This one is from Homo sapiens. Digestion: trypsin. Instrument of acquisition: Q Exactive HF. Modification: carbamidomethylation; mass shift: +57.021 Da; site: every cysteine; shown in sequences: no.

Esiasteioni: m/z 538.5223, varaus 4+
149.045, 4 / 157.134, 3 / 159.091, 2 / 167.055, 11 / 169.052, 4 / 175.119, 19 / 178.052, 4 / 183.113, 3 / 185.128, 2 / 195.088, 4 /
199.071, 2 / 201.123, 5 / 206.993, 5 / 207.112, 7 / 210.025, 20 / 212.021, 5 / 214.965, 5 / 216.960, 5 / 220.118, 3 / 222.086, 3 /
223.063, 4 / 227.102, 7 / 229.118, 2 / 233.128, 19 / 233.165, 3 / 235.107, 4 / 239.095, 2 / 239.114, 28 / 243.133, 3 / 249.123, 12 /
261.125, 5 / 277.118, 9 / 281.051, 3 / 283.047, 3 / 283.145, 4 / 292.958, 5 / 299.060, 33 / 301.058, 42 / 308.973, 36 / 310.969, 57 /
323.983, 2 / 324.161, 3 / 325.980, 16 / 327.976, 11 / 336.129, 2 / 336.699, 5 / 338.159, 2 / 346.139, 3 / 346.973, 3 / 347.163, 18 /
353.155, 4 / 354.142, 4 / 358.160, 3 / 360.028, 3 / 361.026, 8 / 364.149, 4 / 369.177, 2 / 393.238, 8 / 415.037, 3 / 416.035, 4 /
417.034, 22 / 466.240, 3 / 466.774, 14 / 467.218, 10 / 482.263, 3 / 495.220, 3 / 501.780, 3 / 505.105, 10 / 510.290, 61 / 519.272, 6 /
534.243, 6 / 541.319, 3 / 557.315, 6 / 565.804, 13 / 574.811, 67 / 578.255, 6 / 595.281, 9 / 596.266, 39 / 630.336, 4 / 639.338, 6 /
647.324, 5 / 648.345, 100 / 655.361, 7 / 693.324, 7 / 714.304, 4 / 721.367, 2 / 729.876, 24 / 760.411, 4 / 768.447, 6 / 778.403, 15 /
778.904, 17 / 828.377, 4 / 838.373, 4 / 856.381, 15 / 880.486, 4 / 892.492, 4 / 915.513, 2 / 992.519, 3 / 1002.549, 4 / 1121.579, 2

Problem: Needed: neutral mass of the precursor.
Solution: 2150.060 Da. Working: subtract the proton mass 1.00728 from the m/z, then multiply by 4.

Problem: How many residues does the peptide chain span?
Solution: 17 residues.

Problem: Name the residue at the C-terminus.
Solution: Arginine (R)

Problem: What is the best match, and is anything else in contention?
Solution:
* THN(deam)LEPYFESFINNLRR (prob. 0.95)

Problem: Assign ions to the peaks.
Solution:
175.119: y1
336.699: y5(2+)
393.238: y6(2+)
466.774: y7(2+)
510.290: y8(2+)
574.811: y9(2+)
648.345: y10(2+)
729.876: y11(2+)
778.403: y12(2+)
519.272: y12(3+)
239.114: b2
354.142: b3
596.266: b5
693.324: b6
347.163: b6(2+)
856.381: b7
541.319: y4-NH3
655.361: y5-NH3
768.447: y6-NH3
915.513: y7-NH3
1002.549: y8-NH3
501.780: y8-NH3(2+)
565.804: y9-H2O(2+)
639.338: y10-H2O(2+)
721.367: y11-NH3(2+)
336.129: b3-H2O
578.255: b5-H2O
338.159: b6-H2O(2+)
838.373: b7-H2O
201.123: internal N(deam)L-CO
207.112: internal SF-CO
227.102: internal EP
229.118: internal N(deam)L
235.107: internal SF
243.133: internal LE
249.123: internal FE-CO
277.118: internal FE
346.139: internal FES-H2O
358.160: internal N(deam)LE
364.149: internal FES
495.220: internal HN(deam)LE
778.904: y12(2+) iso1

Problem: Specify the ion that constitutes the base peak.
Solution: What appears at m/z 648.345 is y10(2+), namely the last 10 residues (FESFINNLRR), charge 2+.

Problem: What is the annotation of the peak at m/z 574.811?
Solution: At m/z 574.811: y9(2+), corresponding to the last 9 residues (ESFINNLRR), charge 2+.

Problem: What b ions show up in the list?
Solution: b2, b3, b5, b6 and b7.